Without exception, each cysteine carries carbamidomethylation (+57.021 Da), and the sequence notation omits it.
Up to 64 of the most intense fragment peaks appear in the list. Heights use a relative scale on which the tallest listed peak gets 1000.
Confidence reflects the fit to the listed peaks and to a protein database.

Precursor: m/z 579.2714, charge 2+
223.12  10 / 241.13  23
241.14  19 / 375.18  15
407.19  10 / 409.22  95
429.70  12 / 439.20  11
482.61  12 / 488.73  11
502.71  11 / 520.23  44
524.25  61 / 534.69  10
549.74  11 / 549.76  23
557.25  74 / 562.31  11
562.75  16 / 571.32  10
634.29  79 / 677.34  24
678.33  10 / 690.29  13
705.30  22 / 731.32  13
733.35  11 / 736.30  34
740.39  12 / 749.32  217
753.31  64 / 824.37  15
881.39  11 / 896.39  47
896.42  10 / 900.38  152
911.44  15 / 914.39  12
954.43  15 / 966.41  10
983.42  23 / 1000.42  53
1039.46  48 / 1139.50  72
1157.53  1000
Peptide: TRFNDDFSR
Confidence: 0.99
Elemental formula: C49H72N16O17
Mass error: +1.8 ppm
Matched intensity: 76%
Bond coverage: 6 of 8
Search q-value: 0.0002
Protein's organism: Escherichia coli
Measured neutral mass: 1156.528 Da
Peptide ends: one end was not made by the enzyme
Order not shown by the fragments: T1-R2, N4-D5
Peak labels:
1157.53,prec
749.32,b6
900.38,y7
409.22,y3
634.29,b5
753.31,y6
524.25,y4
1039.46,y8-NH3
896.39,b7
520.23,y8-NH3^2
241.13,b2-NH3
983.42,b8
731.32,b6-H2O

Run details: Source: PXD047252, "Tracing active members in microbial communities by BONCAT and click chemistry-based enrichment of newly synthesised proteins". Species listed for the study: Saccharomyces cerevisiae and Escherichia coli str. K-12 substr. W3110. Sample details: extract: newly synthesised protein eluate (amino acid-blocked streptavidin beads). Proteins were proteolysed with trypsin. Instrument for these spectra: Bruker Daltonics timsTOF series.